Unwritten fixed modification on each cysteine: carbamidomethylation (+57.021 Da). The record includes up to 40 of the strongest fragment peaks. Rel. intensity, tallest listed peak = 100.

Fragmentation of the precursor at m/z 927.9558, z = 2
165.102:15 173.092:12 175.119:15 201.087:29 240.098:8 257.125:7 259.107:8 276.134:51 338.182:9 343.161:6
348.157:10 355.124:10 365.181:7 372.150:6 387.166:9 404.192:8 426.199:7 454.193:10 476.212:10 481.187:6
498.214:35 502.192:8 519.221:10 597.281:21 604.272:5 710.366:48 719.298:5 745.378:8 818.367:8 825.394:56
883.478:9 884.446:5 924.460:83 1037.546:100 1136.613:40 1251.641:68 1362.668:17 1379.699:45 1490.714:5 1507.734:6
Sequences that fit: {"AEFQQDVIVDLVCYR": "99%"}
Calculated mass: 1853.8982 Da; Mass error: -0.6 ppm; Share of listed intensity explained: 87%; Bond coverage: 13 of 14
Peak assignments: y1 175.12 | y2 338.18 | y3 498.21 | y4 597.28 | y5 710.37 | y6 825.39 | y7 924.46 | y8 1037.55 | y9 1136.61 | y10 1251.64 | y11 1379.70 | b2 201.09 | b3 348.16 | b4 476.21 | b5 604.27 | b6 719.30 | b7 818.37 | y3-17 481.19 | y11-17 1362.67 | y12-18^2+ 745.38 | a2 173.09 | internal QQ 257.13 | internal FQ 276.13 | internal QDV 343.16 | internal QQD 372.15 | internal FQQ 404.19 | internal FQQD 519.22

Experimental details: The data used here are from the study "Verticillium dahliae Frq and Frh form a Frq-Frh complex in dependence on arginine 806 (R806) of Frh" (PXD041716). The sample was prepared from Verticillium dahliae JR2. Experimental condition: strain: JR2; material: mycelium; medium: simulated xylem medium; time: 2 days; extract: GFP pull-down eluate. Digestion of the proteins employed trypsin. MS used: Q Exactive HF. Multiply charged fragments may be listed at their singly charged m/z, since the data were charge-deconvoluted.